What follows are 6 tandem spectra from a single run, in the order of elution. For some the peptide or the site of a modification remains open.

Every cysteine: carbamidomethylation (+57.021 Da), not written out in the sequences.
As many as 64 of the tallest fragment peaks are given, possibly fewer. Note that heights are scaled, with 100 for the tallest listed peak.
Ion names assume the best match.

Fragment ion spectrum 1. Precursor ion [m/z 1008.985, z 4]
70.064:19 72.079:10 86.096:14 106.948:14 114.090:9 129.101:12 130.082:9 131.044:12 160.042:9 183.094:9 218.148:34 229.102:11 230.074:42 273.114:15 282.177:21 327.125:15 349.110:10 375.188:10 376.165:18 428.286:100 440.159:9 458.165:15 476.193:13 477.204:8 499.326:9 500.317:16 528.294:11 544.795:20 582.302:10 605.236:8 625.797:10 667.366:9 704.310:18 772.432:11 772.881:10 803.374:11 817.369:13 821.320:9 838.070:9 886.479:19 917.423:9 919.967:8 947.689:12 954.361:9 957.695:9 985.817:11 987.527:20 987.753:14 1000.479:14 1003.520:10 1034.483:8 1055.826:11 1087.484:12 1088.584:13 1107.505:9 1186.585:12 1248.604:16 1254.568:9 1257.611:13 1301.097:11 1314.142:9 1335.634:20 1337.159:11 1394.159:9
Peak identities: y_2 +AK (218.148), y_4 +PL (428.286), y_5 +A (499.326), y_7 +CL (772.432), y_8 +N (886.479), y_9 +T (987.527), y_10 +T (1088.584), y_10(2+) (544.795), y_11 +C (1248.604), y_12 +S (1335.634), b_2 +[+43.0058]-DA (230.074), b_3 +P (327.125), b_4 +M (458.165), b_5 +F (605.236), b_6 +V (704.310), b_7 +V (803.374), b_19(2+) (1107.505), b_23(2+) (1314.142), y_1-H2O (129.101), b_4-H2O (440.159), a_1 (131.044), int. PM (229.102), int. PMF (376.165), int. PELDIV (667.366), imm(P) (70.064), imm(V) (72.079), imm(L/I) (86.096)
Assignment: [+43.0058]-DAPMFVVGVNEHEYKPELDIVSNASCTTNCLAPLAK
Chance of being right: 40%
Lower-ranked matches: something else (prob. 60%)

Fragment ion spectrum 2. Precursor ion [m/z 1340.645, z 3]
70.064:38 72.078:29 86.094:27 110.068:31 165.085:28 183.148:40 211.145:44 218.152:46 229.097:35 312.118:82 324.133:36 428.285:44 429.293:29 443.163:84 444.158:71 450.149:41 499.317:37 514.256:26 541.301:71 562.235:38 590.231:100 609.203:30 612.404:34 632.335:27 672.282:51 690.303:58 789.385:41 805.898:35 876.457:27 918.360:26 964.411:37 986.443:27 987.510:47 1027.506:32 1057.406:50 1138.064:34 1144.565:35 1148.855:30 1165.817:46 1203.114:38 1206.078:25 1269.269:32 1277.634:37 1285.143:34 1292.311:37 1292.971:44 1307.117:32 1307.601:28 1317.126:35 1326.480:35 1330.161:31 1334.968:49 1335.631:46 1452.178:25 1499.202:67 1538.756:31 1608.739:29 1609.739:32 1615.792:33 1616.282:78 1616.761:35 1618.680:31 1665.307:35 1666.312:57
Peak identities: y_2 +AK (218.152), y_4 +PL (428.285), y_5 +A (499.317), y_6 +L (612.404), y_9 +TNC (987.510), y_12 +SCT (1335.631), y_29(2+) (1615.792), y_30(2+) +V (1665.307), b_5 (562.235), b_14 (1618.680), b_23(2+) (1307.601), prec-NH3(3+) (1334.968), imm(P) (70.064), imm(V) (72.078), imm(L/I) (86.094), y_29(2+)+i (1616.282)
Assignment: DAPMFEVGVNEHEYKPELDIVSNASCTTNCLAPLAK
Chance of being right: 40%
Lower-ranked matches: something else (prob. 60%)

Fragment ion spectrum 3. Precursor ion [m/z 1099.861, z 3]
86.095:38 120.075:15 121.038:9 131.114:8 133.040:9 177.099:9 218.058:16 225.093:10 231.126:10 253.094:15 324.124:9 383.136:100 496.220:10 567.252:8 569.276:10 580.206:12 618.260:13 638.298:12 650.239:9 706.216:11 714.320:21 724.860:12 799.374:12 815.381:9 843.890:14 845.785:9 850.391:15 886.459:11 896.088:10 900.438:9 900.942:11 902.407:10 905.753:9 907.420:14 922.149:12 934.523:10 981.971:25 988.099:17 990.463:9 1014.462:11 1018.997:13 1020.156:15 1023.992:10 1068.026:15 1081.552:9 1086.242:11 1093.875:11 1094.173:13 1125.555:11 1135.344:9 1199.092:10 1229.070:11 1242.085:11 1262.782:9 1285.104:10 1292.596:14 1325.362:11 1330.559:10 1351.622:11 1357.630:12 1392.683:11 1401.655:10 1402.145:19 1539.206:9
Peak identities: y_3 +CGF (383.136), y_4 +L (496.220), y_5 +A (567.252), y_6 +F (714.320), y_7 +T (815.381), y_8 +S (902.407), b_2 +DH (253.094), b_3 +A (324.124), b_6 +SVQ (638.298), b_16(2+) (843.890), b_17(2+) +I (900.438), b_18(2+) +Y (981.971), b_23(2+) (1242.085), b_24(2+) +T (1292.596), b_26(2+) +FA (1401.655), b_19-NH3(2+) (1023.992), b_25-NH3(2+) (1357.630), prec-NH3(3+) (1094.173), int. CG (218.058), imm(L/I) (86.095), b_17(2+)+i (900.942), b_26(2+)+i (1402.145)
Assignment: DHASVQINVGHLDENGIYTGQFSTFALCGF
Chance of being right: 90%
Modified residues: only the fixed ones
Theoretical neutral mass: 3296.5197 Da
Explained intensity: 46%
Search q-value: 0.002
From protein: 40S ribosomal protein S21 (L484_023537, W9R6P8)
Termini: one end was not made by the enzyme

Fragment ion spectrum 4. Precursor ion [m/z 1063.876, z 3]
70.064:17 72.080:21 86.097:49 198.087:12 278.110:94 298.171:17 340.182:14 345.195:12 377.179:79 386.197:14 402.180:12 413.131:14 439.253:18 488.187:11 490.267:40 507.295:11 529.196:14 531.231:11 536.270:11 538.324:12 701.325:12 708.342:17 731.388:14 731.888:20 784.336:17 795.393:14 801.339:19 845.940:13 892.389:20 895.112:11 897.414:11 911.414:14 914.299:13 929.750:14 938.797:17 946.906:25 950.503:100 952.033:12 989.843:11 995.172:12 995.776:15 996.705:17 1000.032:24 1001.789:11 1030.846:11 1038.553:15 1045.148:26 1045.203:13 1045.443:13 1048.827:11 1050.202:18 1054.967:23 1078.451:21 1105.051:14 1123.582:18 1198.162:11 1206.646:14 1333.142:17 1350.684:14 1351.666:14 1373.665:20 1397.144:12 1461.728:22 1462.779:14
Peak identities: y_7 (795.393), y_13 (1461.728), y_13(2+) (731.388), y_17(2+) (950.503), y_18(2+) +V (1000.032), y_22(2+) (1206.646), y_24(2+) +CQ (1350.684), b_2 +[+43.0058]-YA (278.110), b_3 +V (377.179), b_4 +I (490.267), b_9 (1078.451), int. PEI (340.182), int. ICQ (402.180), int. PIVE (439.253), imm(P) (70.064), imm(V) (72.080), imm(L/I) (86.097), y_13(2+)+i (731.888)
Assignment: [+43.0058]-YAVICQENGLVPIVEPEILVDGPHDIEK
Chance of being right: 40%
Lower-ranked matches: something else (prob. 60%)

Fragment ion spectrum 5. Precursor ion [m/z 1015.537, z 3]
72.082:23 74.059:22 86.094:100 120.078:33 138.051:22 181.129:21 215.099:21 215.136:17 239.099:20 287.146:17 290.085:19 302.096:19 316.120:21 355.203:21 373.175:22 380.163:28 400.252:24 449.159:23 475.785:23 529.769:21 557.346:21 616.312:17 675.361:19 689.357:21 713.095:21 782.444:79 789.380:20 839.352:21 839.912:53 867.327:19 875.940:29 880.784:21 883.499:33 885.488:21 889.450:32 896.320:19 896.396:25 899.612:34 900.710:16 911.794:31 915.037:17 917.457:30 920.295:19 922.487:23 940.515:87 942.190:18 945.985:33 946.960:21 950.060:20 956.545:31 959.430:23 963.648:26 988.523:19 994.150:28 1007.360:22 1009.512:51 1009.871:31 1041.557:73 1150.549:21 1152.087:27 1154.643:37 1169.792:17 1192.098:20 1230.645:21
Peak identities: y_4 (400.252), y_8 (782.444), y_9 +T (883.499), y_10 +G (940.515), y_11 +T (1041.557), y_12 +L (1154.643), b_8 (885.488), b_11 +MTL (1230.645), b_12(2+) +F (689.357), b_15(2+) +EGD (839.912), b_16(2+) +V (889.450), b_17(2+) +I (945.985), y_10-H2O (922.487), prec-NH3(3+) (1009.871), int. EGD (302.096), int. FMT (380.163), imm(V) (72.082), imm(L/I) (86.094)
Assignment: LISHISSFMTLFEGDVILTGTPEGVGPVK
Chance of being right: 90%
Modified residues: none
Theoretical neutral mass: 3043.5940 Da
Explained intensity: 41%
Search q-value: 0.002
From protein: Acylpyruvase FAHD1 (L484_007204, W9SF71)
Termini: one end was not made by the enzyme

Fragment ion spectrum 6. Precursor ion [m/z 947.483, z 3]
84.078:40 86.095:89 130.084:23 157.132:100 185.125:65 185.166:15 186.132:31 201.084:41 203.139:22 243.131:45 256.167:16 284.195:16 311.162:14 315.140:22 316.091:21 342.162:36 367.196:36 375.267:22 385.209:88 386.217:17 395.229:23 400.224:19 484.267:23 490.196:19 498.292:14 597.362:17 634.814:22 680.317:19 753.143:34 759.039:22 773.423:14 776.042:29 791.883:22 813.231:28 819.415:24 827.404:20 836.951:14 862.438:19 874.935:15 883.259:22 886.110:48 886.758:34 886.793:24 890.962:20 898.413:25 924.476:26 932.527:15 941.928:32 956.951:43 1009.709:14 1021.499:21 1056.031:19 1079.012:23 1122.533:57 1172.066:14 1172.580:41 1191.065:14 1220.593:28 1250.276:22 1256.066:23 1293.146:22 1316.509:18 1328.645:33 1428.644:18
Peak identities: nothing assigned
Assignment: unidentified

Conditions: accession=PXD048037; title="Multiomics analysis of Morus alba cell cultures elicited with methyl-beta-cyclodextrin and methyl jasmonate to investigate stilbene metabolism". This one is from Morus alba. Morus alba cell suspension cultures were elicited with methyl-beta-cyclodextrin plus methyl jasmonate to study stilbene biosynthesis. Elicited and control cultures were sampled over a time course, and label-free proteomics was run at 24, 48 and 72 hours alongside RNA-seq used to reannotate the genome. Sample conditions: material: suspension culture cells; extract: total protein, phenol extraction, tryptic digest; time: 72 h. The peptides result from digestion with trypsin. Which instrument and fragmentation? 6550 iFunnel Q-TOF LC/MS and CID.